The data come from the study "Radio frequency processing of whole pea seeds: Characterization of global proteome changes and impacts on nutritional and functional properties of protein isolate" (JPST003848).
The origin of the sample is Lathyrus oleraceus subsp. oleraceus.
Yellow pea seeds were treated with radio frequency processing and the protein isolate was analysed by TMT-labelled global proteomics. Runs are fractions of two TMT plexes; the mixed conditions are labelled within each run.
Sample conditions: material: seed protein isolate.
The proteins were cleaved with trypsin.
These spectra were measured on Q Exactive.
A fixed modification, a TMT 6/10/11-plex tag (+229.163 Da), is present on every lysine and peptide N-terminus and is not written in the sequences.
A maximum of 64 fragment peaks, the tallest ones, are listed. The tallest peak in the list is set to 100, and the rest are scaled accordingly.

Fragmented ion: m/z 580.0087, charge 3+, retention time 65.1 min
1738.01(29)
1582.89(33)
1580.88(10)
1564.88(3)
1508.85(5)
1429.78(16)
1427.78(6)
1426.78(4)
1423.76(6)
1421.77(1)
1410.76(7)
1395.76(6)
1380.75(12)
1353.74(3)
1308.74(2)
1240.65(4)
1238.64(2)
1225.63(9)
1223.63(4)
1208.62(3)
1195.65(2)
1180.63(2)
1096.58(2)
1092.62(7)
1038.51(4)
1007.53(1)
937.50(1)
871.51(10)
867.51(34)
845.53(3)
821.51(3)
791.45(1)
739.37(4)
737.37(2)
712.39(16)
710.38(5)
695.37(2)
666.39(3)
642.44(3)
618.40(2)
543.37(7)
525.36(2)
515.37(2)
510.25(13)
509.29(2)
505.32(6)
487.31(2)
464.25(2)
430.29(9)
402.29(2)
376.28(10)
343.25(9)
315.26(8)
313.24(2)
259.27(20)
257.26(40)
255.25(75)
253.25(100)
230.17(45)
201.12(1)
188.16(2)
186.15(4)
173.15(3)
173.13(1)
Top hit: LSLVNDGGIIEK with a sodium ion in place of a proton (+21.982 Da) (unlocalised) (0.40)
Measured neutral mass: 1737.004 Da
Peak identities:
1738.01(29) [prec+]
1582.89(33) [n/a]
1580.88(10) [n/a]
1564.88(3) [n/a]
1508.85(5) [n/a]
1429.78(16) [n/a]
1427.78(6) [n/a]
1426.78(4) [n/a]
1423.76(6) [n/a]
1421.77(1) [n/a]
1410.76(7) [n/a]
1395.76(6) [y11+]
1380.75(12) [n/a]
1353.74(3) [n/a]
1308.74(2) [y10+]
1240.65(4) [n/a]
1238.64(2) [n/a]
1225.63(9) [n/a]
1223.63(4) [n/a]
1208.62(3) [n/a]
1195.65(2) [y9+]
1180.63(2) [n/a]
1096.58(2) [y8+]
1092.62(7) [n/a]
1038.51(4) [n/a]
1007.53(1) [b8+]
937.50(1) [n/a]
871.51(10) [n/a]
867.51(34) [n/a]
845.53(3) [y6+]
821.51(3) [n/a]
791.45(1) [n/a]
739.37(4) [n/a]
737.37(2) [n/a]
712.39(16) [n/a]
710.38(5) [n/a]
695.37(2) [n/a]
666.39(3) [n/a]
642.44(3) [b4+]
618.40(2) [y3+]
543.37(7) [b3+]
525.36(2) [b3-H2O+]
515.37(2) [a3+]
510.25(13) [n/a]
509.29(2) [n/a]
505.32(6) [y2+]
487.31(2) [y2-H2O+]
464.25(2) [n/a]
430.29(9) [b2+]
402.29(2) [a2+]
376.28(10) [y1+]
343.25(9) [b1+]
315.26(8) [a1+]
313.24(2) [n/a]
259.27(20) [n/a]
257.26(40) [n/a]
255.25(75) [n/a]
253.25(100) [n/a]
230.17(45) [whole tag]
201.12(1) [n/a]
188.16(2) [n/a]
186.15(4) [n/a]
173.15(3) [n/a]
173.13(1) [n/a]